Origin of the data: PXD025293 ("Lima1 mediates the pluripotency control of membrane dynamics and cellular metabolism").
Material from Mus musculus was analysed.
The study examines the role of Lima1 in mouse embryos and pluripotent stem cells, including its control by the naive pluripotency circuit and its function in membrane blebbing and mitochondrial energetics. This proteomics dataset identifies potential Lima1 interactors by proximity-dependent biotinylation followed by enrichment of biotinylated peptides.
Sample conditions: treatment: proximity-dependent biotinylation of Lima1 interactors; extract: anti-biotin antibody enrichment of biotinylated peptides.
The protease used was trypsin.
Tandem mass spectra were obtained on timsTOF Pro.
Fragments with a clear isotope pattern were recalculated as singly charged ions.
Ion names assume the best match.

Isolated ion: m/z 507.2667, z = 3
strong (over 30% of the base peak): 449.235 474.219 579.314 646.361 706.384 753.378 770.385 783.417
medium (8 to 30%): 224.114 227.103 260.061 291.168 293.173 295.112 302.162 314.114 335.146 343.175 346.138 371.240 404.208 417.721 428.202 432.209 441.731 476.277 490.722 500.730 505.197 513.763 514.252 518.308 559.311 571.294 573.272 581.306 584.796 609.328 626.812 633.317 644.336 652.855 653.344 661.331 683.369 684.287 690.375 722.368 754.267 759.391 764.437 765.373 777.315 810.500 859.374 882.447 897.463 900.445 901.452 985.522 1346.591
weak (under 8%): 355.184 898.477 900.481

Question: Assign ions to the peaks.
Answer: 371.240 (y3); 518.308 (y4); 646.361 (y5); 783.417 (y6); 897.463 (y7); 449.235 (y7^2); 579.314 (y9^2); 652.855 (y10^2); 514.252 (y8-NH3^2); 644.336 (y10-NH3^2); 346.138 (b3-NH3)

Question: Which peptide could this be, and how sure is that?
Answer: NTFLFNHQFPVR [0.99]